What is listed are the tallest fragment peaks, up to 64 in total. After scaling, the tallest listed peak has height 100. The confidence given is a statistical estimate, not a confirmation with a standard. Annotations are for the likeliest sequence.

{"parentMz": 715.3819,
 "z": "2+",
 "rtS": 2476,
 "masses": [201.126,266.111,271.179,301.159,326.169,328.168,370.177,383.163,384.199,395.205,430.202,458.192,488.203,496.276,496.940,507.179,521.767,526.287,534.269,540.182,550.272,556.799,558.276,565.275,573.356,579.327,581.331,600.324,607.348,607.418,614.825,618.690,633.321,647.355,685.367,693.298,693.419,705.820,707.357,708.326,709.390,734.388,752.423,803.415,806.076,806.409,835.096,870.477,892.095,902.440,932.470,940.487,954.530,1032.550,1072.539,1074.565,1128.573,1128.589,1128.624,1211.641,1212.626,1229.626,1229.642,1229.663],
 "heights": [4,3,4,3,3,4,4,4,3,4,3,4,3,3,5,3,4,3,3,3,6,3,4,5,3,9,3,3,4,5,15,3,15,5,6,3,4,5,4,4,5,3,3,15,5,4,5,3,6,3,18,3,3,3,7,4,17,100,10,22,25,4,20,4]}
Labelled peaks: b2 at 201.126 | y2-NH3 at 271.179 | int PVE at 326.169 | int PVEAV at 496.276 | y5 at 633.321 | y8 at 932.470 | y10 at 1128.589 | y11-H2O at 1211.641 | y11-NH3 at 1212.626 | y11 at 1229.642
Possible sequences: {"ISTPVEAVTDELR": "very likely"}
Modifications: none
Chemical formula: C61H104N16O23
Intensity explained: 45%
Bond coverage: 4 of 12
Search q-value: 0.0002
Taxon: Caulobacter vibrioides
Neutral mass: 1428.749 Da

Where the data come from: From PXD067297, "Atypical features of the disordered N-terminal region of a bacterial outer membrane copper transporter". The sample was obtained from Caulobacter vibrioides NA1000. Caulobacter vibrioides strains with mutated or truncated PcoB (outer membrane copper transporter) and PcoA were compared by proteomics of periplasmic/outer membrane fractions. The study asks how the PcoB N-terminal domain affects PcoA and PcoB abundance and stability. enzyme=trypsin. Instrument | timsTOF Pro.